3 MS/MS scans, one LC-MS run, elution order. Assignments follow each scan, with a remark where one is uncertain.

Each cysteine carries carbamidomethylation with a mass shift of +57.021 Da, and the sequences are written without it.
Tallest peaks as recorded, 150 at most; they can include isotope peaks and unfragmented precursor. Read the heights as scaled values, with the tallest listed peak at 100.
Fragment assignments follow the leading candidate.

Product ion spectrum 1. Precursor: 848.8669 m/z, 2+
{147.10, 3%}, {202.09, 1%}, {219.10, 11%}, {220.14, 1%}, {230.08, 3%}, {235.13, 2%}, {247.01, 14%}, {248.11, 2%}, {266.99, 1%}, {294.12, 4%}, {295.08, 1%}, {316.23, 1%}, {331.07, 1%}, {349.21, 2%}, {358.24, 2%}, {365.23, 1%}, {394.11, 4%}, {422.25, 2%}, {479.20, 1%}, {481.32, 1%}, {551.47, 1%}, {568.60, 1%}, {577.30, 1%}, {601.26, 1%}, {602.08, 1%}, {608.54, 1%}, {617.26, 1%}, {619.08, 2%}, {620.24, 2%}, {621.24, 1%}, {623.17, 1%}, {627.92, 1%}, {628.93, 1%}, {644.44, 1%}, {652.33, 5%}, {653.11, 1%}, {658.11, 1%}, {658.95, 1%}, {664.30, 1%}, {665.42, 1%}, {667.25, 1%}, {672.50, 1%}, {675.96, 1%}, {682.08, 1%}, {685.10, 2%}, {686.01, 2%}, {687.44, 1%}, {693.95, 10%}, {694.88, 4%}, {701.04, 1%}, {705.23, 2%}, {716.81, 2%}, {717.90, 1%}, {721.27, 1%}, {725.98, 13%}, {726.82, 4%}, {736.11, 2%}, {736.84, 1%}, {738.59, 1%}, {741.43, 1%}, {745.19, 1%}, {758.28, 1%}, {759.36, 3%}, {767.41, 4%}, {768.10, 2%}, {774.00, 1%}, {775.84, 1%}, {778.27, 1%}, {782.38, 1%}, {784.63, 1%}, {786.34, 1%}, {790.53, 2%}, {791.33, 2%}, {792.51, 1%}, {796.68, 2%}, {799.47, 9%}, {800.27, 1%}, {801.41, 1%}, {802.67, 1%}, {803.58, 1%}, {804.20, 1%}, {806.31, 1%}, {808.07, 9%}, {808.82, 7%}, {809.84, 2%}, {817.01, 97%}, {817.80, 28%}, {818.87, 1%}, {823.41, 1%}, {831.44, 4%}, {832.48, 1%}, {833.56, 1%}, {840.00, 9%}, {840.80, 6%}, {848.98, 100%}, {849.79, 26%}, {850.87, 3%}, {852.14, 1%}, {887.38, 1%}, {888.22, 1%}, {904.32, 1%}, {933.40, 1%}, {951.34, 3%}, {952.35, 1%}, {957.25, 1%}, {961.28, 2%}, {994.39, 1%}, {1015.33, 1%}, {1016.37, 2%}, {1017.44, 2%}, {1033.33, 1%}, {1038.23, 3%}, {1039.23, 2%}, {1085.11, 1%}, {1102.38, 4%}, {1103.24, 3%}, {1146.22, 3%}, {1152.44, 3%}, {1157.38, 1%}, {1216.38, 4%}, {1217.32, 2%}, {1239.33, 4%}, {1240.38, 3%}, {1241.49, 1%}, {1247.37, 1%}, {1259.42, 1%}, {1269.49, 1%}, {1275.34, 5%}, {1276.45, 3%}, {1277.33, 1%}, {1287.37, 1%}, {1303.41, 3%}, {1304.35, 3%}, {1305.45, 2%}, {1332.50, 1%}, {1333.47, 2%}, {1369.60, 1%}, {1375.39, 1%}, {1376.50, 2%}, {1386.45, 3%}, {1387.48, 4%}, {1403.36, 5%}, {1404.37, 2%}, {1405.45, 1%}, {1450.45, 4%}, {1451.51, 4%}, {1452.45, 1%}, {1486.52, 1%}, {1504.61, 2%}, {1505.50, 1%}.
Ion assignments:
ion	m/z
b2	247.01
y14^2	725.98
a2	219.10
prec-H2O^2	840.00
y15^2	799.47
b12	1275.34
y13^2	652.33
b14	1403.36
y11	1102.38
y2	294.12
y14 iso1	1451.51
b3	394.11
y14	1450.45
y12	1216.38
a13	1304.35
y1	147.10
y13	1303.41
y11 iso1	1103.24
b12 iso1	1276.45
b11	1146.22
b14-NH3	1386.45
b14 iso1	1404.37
y4	422.25
b9	961.28
y12 iso1	1217.32
Peptide call: VFFSNSGAEANEGAM(+15.99)K with a sodium ion in place of a proton (+21.982 Da); the site is not settled, probability 90%
From protein: Acetylornithine aminotransferase (argD, D6GTY0); Protein positions: 104-119

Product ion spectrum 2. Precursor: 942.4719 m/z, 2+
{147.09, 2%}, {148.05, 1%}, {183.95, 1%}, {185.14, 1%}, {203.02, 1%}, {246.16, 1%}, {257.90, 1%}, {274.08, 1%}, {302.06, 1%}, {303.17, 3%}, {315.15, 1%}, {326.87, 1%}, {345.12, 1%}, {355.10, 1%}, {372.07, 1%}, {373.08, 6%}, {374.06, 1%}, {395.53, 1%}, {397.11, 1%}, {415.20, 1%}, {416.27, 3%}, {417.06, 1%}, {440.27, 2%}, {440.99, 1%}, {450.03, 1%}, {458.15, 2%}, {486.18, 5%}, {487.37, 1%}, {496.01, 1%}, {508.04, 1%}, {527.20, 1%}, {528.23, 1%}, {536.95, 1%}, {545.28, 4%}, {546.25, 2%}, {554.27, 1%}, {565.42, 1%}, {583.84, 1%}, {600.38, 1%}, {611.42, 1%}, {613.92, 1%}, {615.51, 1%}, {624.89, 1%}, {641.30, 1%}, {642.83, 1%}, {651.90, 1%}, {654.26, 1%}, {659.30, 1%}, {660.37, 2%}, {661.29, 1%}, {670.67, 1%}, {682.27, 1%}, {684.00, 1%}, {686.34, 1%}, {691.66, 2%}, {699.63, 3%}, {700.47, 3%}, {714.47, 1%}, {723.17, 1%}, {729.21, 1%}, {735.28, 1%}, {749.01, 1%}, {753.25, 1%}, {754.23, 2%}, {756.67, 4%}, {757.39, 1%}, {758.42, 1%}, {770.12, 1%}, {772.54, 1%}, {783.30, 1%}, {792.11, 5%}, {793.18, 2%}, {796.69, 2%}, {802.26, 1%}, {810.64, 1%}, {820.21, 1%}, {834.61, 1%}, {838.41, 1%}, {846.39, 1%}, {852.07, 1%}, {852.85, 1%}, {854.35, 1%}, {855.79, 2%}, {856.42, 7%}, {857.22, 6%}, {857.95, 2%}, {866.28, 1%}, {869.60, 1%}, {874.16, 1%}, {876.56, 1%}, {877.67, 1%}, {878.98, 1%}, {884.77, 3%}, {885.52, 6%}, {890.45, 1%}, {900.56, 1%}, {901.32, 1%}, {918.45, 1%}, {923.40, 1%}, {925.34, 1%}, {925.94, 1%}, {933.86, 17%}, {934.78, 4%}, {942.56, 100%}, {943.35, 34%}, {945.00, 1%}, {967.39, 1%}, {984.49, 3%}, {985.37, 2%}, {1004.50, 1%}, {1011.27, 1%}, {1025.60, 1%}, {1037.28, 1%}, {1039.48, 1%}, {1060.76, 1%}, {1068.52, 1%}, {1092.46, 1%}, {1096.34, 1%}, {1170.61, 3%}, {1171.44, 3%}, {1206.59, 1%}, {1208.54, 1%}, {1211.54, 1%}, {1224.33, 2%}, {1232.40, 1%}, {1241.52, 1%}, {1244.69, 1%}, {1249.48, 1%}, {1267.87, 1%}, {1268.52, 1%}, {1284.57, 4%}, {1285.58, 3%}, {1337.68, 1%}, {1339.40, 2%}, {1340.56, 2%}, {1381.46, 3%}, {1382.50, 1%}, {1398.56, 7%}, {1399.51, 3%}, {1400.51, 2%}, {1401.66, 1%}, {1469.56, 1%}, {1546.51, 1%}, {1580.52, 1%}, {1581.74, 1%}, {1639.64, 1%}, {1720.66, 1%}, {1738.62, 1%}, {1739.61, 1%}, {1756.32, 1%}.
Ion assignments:
ion	m/z
prec-H2O^2	933.86
y8	856.42
y13	1398.56
b4	373.08
b5	486.18
y15^2	792.11
y5	545.28
y12	1284.57
y14^2	756.67
y11	1170.61
y4	416.27
y17^2	884.77
y3	303.17
y13 iso1	1399.51
y9	984.49
y11 iso1	1171.44
y12 iso1	1285.58
a5	458.15
y9 iso1	985.37
b8-NH3	754.23
y1	147.09
y6	660.37
b8-H2O	753.25
b3	302.06
b5 iso1	487.37
y12^2	642.83
b15	1581.74
y8-H2O	838.41
y2	246.16
a4	345.12
b4 iso1	374.06
y5-NH3	528.23
a3	274.08
a7	686.34
b4-H2O	355.10
b17-NH3	1720.66
b12-H2O	1206.59
Peptide call: N(+0.98)GEAINNGEKPVDELGVK, probability 98%
Modified residues: deamidation on N1; Mass error: +1.1 ppm; From protein: ABC transporter, substrate-binding protein, family 5 (HMPREF0389_00804, D6GQ29); Protein positions: 142-159

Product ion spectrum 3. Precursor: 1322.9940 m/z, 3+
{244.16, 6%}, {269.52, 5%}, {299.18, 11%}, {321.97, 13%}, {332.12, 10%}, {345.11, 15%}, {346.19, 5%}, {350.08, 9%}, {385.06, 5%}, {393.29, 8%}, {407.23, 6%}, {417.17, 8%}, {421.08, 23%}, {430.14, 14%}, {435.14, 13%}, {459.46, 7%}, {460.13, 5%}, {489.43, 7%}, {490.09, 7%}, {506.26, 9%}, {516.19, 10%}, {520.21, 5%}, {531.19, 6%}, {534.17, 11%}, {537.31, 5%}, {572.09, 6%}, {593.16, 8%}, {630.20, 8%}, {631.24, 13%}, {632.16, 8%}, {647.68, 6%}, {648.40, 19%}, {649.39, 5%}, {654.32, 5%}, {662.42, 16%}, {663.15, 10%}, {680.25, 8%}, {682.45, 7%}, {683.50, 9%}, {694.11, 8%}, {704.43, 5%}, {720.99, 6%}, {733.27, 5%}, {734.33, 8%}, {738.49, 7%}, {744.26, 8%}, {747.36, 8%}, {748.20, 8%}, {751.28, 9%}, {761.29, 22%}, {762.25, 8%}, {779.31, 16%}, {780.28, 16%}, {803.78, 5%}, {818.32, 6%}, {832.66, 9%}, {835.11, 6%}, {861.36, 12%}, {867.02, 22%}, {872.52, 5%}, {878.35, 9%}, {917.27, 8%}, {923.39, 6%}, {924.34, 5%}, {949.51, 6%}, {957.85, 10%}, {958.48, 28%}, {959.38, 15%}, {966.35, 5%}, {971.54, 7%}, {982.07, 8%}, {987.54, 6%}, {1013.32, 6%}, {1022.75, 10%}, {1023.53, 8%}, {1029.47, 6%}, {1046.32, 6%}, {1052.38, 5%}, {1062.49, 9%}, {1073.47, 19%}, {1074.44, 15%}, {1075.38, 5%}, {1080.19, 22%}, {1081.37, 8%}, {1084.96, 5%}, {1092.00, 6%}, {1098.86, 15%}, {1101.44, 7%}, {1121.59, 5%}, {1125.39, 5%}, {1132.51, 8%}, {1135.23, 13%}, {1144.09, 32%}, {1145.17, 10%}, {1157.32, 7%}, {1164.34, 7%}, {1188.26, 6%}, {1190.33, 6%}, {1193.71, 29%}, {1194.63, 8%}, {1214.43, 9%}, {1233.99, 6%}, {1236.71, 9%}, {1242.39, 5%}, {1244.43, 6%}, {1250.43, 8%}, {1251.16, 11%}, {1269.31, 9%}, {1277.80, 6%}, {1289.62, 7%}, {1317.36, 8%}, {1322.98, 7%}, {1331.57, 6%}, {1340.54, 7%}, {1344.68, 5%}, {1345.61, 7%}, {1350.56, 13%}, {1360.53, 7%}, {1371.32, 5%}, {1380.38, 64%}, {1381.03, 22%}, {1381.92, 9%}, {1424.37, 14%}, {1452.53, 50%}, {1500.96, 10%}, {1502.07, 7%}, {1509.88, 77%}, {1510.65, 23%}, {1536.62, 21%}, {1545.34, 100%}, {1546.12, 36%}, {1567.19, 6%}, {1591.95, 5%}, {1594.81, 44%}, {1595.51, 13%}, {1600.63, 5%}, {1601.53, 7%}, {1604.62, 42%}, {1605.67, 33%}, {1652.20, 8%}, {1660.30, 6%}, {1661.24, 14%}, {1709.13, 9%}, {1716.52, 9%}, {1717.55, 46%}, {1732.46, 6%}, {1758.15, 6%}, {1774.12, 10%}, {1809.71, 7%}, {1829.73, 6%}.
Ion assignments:
ion	m/z
y28^2	1545.34
y27^2	1509.88
y24^2	1380.38
y26^2	1452.53
y31^2	1717.55
y29^2	1594.81
y14	1604.62
y14 iso1	1605.67
y20^2	1144.09
y21^2	1193.71
y8	958.48
b4	421.08
y15^2	867.02
b7-H2O	761.29
y19^2	1080.19
b6	648.40
y9	1073.47
b7	779.31
y9 iso1	1074.44
y8 iso1	959.38
y20-H2O^2	1135.23
b6-NH3	631.24
b8-NH3	861.36
b5	534.17
b3-H2O	332.12
b5-H2O	516.19
y32^2	1774.12
a5	506.26
b8	878.35
b3	350.08
y22^2	1250.43
b7-H2O iso1	762.25
y11	1289.62
y6	738.49
y12	1360.53
y30^2	1660.30
b9	949.51
b6 iso1	649.39
b11	1121.59
Peptide call: VSYAINMVAN(+0.98)GSPYIVQNQALKPFATDDGYTYLSVR, probability 60%

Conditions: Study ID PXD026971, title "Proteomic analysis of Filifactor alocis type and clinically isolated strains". The specimen is from Filifactor alocis. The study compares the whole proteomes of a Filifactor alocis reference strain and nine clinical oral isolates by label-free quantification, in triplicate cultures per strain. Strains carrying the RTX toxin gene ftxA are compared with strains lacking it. The sample: material: cells; medium: fastidious anaerobe agar; time: 3 days; extract: tryptic digest (PreOmics iST). Digested with trypsin. Peptides were fragmented with HCD and the spectra were recorded on Orbitrap Fusion. Expect fragment mass errors of up to 0.5 m/z.